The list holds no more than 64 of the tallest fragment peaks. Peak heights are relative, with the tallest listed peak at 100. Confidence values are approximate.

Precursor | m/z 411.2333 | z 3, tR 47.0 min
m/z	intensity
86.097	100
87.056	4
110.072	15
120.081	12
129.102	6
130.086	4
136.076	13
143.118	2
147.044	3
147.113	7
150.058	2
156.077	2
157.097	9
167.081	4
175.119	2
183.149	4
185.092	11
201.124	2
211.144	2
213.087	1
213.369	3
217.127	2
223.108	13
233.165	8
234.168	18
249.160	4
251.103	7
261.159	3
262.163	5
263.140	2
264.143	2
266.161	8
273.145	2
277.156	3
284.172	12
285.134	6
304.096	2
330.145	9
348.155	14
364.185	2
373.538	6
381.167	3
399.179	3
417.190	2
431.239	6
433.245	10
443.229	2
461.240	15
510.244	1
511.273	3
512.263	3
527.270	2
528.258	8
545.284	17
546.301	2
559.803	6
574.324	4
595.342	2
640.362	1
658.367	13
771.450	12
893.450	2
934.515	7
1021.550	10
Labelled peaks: 147.113 y_1, 284.172 y_2, 431.239 y_3, 545.284 y_4, 273.145 y_4++, 658.367 y_5, 771.450 y_6, 934.515 y_7, 1021.550 y_8, 511.273 y_8++, 559.803 y_9++, 373.538 y_9+++, 211.144 b_2, 461.240 b_4, 574.324 b_5, 129.102 y_1-H2O, 130.086 y_1-NH3, 266.161 y_2-H2O, 527.270 y_4-H2O, 528.258 y_4-NH3, 443.229 b_4-H2O, 183.149 a_2, 433.245 a_4, 157.097 int(PS-CO), 167.081 int(PS-H2O), 185.092 int(PS), 223.108 int(SY-CO), 249.160 int(YL-CO), 251.103 int(SY), 277.156 int(YL), 285.134 int(FH), 330.145 int(PSY-H2O), 348.155 int(PSY), 364.185 int(SYL), 399.179 int(NFH), 512.263 int(INFH), 86.097 immonium L/I, 87.056 immonium N, 110.072 immonium H, 120.081 immonium F, 136.076 immonium Y
Possible peptides: {"LPSYLINFHK": "99%"}
Modified residues: none
Molecular formula: C60H90N14O14
Cleavages seen: 9 of 9
Observed mass: 1230.678 Da
Residues the ladder does not order: none

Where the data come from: The sample was prepared from Maribacter sp. MAR_2009_72. Conditions of this sample: strain: MAR_2009_72 (DSM 29384); material: cells; medium: HaHa_100V with 0.3 g/L casamino acids; treatment: galactose; dose: 2 g/L; time: harvest at OD600 0.25. Cleaved with trypsin. The measurements used Q Exactive HF as the mass spectrometer and HCD for fragmentation.